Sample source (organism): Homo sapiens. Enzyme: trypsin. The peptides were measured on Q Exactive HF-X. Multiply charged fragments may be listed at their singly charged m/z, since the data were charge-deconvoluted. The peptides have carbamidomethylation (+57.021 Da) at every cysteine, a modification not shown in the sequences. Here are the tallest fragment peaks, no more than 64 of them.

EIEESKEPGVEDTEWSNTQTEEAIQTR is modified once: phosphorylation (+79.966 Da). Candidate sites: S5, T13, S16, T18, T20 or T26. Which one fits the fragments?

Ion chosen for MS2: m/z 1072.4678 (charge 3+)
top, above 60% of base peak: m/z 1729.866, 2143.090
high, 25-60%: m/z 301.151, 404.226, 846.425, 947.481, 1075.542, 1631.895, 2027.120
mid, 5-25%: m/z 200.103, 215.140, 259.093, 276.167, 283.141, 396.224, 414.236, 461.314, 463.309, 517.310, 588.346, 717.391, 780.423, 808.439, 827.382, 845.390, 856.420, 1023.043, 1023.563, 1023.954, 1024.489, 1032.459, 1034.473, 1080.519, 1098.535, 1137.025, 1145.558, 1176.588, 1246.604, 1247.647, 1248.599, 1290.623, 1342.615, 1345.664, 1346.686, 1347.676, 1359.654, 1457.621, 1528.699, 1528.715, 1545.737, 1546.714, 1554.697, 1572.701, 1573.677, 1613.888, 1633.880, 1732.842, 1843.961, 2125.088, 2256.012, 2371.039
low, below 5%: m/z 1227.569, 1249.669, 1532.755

Agreement with y10 at 1176.588 and y11 at 1290.623 is found for S16 but not for T18. On the basis of y12 at 1457.621 and b14 at 1572.701, the site that fits is S16, not T13. When tested against y8 at 947.481, y9 at 1075.542 and y10 at 1176.588, the placement at S16 holds and the placement at T20 does not. The site is S16: EIEESKEPGVEDTEWS[Phospho]NTQTEEAIQTR.

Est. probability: 98%
Annotation: {"215.140": "a2", "276.167": "y2", "404.226": "y3", "414.236": "int(AIQT)", "517.310": "y4", "588.346": "y5", "717.391": "y6", "827.382": "b7-H2O", "845.390": "b7", "846.425": "y7", "947.481": "y8", "1075.542": "y9", "1080.519": "b10-H2O", "1098.535": "b10", "1137.025": "y20-H3PO4^2+", "1176.588": "y10", "1227.569": "b11", "1290.623": "y11", "1342.615": "b12", "1359.654": "y12-H3PO4", "1457.621": "y12", "1545.737": "y13-H3PO4", "1554.697": "b14-H2O", "1572.701": "b14", "2371.039": "y20"}